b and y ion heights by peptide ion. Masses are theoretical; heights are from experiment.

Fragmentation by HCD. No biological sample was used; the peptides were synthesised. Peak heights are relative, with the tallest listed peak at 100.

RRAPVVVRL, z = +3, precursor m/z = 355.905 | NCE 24
132.102/11 [y1]  157.108/18 [b2(2+)]  192.627/38 [b3(2+)]  243.674/7 [y4(2+)]
288.203/2 [y2]  290.688/11 [b5(2+)]  313.210/5 [b2]  340.222/23 [b6(2+)]
341.734/13 [y6(2+)]  377.253/3 [y7(2+)]  387.271/47 [y3]  389.756/18 [b7(2+)]
486.340/100 [y4]  585.408/15 [y5]  682.461/42 [y6]  753.498/6 [y7]

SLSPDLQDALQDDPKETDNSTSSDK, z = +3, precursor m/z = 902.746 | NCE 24
147.113/3 [y1]  201.123/62 [b2]  262.140/2 [y2]  288.155/49 [b3]
349.172/2 [y3]  385.208/4 [b4]  436.204/3 [y4]  500.235/3 [b5]
537.251/2 [y5]  613.319/6 [b6]  654.799/93 [y12(2+)]  712.313/7 [y13(2+)]
738.326/9 [y7]  741.378/3 [b7]  769.826/7 [y14(2+)]  833.856/10 [y15(2+)]
853.353/2 [y8]  890.398/13 [y16(2+)]  925.916/20 [y17(2+)]  927.442/2 [b9]
954.401/4 [y9]  983.430/42 [y18(2+)]  1047.459/41 [y19(2+)]  1083.444/7 [y10]
1104.001/26 [y20(2+)]  1161.514/19 [y21(2+)]  1210.041/100 [y22(2+)]  1211.539/21 [y11]
1253.557/48 [y23(2+)]  1308.591/24 [y12]  1398.638/3 [b13]  1423.618/4 [y13]
1538.645/3 [y14]

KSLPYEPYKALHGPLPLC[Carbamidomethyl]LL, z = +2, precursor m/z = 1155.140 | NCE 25
329.218/7 [b3]  405.217/5 [y3]  589.316/9 [b10(2+)]  589.334/9 [b5]
615.353/60 [y5]  718.377/41 [b6]  825.490/9 [y7]  847.967/14 [b15(2+)]
882.512/42 [y8]  896.493/4 [b16(2+)]  953.035/44 [b17(2+)]  991.034/100 [y17(2+)]
1019.571/19 [y9]  1033.051/28 [b18(2+)]  1047.576/24 [y18(2+)]  1089.593/75 [b19(2+)]
1091.093/37 [y19(2+)]  1106.588/9 [b9]  1132.655/5 [y10]  1177.625/5 [b10]
1203.692/10 [y11]  1290.709/9 [b11]  1427.768/14 [b12]  1591.903/4 [y14]

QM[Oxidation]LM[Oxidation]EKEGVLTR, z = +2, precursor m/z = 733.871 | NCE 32
175.119/77 [y1]  276.101/54 [b2]  276.167/27 [y2]  389.185/13 [b3]
389.251/44 [y3]  401.743/7 [y7(2+)]  488.319/8 [y4]  539.782/24 [y9(2+)]
545.341/74 [y5]  596.324/57 [y10(2+)]  674.383/100 [y6]  802.478/79 [y7]
931.521/53 [y8]  1078.556/36 [y9]  1191.640/36 [y10]

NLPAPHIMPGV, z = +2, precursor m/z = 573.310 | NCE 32
118.086/8 [y1]  228.134/29 [b2]  272.160/100 [y3]  325.187/5 [b3]
403.201/51 [y4]  459.747/10 [y9(2+)]  516.285/71 [y5]  516.289/71 [y10(2+)]
750.397/34 [y7]  821.434/8 [y8]  874.460/5 [b8]  918.487/66 [y9]

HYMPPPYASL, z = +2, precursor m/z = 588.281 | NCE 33
110.071/21 [imm H]  132.102/34 [y1]  219.134/62 [y2]  290.171/8 [y3]
301.130/12 [b2]  313.641/100 [b5(2+)]  362.168/38 [b6(2+)]  432.170/38 [b3]
529.223/55 [b4]  626.276/23 [b5]  886.392/35 [b7]  957.429/14 [b8]